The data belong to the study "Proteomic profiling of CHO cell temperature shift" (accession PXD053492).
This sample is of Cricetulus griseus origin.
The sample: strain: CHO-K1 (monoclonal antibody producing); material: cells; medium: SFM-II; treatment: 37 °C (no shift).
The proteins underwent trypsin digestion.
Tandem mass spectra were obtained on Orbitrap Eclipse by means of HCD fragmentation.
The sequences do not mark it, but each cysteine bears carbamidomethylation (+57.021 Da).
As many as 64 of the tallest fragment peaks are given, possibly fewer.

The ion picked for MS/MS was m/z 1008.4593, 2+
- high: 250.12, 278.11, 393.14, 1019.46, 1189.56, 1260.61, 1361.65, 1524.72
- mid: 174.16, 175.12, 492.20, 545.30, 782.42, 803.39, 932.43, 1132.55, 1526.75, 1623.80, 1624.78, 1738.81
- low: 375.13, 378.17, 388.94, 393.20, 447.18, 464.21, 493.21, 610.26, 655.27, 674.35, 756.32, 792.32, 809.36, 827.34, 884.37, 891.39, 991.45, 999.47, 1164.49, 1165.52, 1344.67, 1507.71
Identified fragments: y(10) at 1189.56, b(2) at 278.11, y(12) at 1361.65, y(13) at 1524.72, b(3) at 393.14, y(8) at 1019.46, y(11) at 1260.61, a(2) at 250.12, b(4) at 492.20, y(15) at 1738.81, y(9) at 1132.55, y(1) at 175.12, y(6) at 803.39, y(7) at 932.43, y(14) at 1623.80, y(4) at 545.30, b(5) at 655.27, internal-YDV at 378.17, a(4) at 464.21, y(13)-NH3 at 1507.71, y(5) at 674.35, precursor-H2O++ at 999.47, b(6) at 756.32, b(8) at 884.37, b(7)-H2O at 809.36, b(3)-H2O at 375.13
First choice: NYDVYTAGLSEEEQLER [0.99]
Modified residues: none
Formula: C86H130N22O34
Calculated monoisotopic mass: 2014.9120 Da
Explained intensity: 86%
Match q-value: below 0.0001
Precursor neutral mass: 2014.904 Da